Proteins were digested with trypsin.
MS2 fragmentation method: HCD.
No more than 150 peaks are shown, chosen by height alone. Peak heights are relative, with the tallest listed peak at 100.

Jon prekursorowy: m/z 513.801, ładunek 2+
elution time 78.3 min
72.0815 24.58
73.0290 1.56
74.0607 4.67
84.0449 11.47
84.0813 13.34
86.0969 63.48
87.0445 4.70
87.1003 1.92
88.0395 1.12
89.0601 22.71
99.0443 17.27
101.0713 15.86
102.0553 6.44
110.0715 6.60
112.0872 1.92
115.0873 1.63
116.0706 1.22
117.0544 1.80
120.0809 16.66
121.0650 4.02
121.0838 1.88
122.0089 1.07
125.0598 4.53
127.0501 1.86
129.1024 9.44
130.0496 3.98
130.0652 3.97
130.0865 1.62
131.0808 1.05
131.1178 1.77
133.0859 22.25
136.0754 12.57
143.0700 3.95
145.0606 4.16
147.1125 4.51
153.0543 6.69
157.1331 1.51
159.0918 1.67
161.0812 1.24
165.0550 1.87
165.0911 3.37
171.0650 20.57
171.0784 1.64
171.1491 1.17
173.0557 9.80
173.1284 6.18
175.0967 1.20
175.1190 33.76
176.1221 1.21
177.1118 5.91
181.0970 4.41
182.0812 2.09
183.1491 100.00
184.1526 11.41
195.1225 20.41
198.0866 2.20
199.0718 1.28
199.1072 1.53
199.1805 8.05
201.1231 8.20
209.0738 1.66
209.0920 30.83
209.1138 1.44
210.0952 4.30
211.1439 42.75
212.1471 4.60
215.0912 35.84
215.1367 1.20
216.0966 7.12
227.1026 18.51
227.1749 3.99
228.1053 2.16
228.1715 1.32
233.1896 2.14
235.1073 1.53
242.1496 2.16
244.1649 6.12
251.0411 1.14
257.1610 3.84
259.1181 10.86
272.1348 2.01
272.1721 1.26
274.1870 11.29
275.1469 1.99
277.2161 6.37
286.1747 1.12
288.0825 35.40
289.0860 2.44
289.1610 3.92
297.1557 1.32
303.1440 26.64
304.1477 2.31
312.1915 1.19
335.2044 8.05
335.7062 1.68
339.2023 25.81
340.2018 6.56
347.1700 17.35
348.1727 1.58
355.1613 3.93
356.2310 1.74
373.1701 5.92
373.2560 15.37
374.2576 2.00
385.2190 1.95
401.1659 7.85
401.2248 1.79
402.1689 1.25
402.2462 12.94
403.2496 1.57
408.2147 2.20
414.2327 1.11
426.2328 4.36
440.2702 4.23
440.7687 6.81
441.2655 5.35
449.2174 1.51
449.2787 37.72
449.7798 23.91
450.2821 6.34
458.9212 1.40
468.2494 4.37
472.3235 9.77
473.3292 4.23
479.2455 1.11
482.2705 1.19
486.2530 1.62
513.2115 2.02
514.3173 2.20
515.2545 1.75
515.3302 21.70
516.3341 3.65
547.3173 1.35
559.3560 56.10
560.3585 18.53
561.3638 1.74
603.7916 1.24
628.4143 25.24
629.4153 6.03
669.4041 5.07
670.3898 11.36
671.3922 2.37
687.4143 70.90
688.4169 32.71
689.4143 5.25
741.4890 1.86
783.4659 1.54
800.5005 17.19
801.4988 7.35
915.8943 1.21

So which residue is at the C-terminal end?
Residue: arginine (R).

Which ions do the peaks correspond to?
175.1190 = y1 | 274.1870 = y2 | 373.2560 = y3 | 472.3235 = y4 | 559.3560 = y5 | 687.4143 = y6 | 800.5005 = y7 | 449.2787 = y8 2+ | 130.0496 = b1 | 227.1026 = b2 | 468.2494 = b4 | 257.1610 = y2-NH3 | 356.2310 = y3-NH3 | 669.4041 = y6-H2O | 670.3898 = y6-NH3 | 335.2044 = y6-H2O 2+ | 783.4659 = y7-NH3 | 440.2702 = y8-H2O 2+ | 440.7687 = y8-NH3 2+ | 209.0920 = b2-H2O | 102.0553 = a1 | 199.1072 = a2 | 312.1915 = a3 | 286.1747 = internal-SVV | 339.2023 = internal-PLQ | 414.2327 = internal-QSVV | 426.2328 = internal-PLQS | 72.0815 = Imm-V | 84.0449 = Imm-Q-NH3 | 86.0969 = Imm-L/I | 101.0713 = Imm-Q | 112.0872 = Imm-R-NH3 | 87.1003 = Imm-L/I iso1 | 176.1221 = y1 iso1 | 210.0952 = b2-H2O iso1 | 228.1053 = b2 iso1 | 335.7062 = y6-H2O 2+ iso1 | 374.2576 = y3 iso1 | 449.7798 = y8 2+ iso1 | 450.2821 = y8 2+ iso2 | 473.3292 = y4 iso1 | 560.3585 = y5 iso1 | 561.3638 = y5 iso2 | 671.3922 = y6-NH3 iso1 | 688.4169 = y6 iso1 | 689.4143 = y6 iso2 | 801.4988 = y7 iso1

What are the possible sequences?
1. [+42.0106]-SPLQSVVVR, probability 99%

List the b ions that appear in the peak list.
b1, b2 and b4.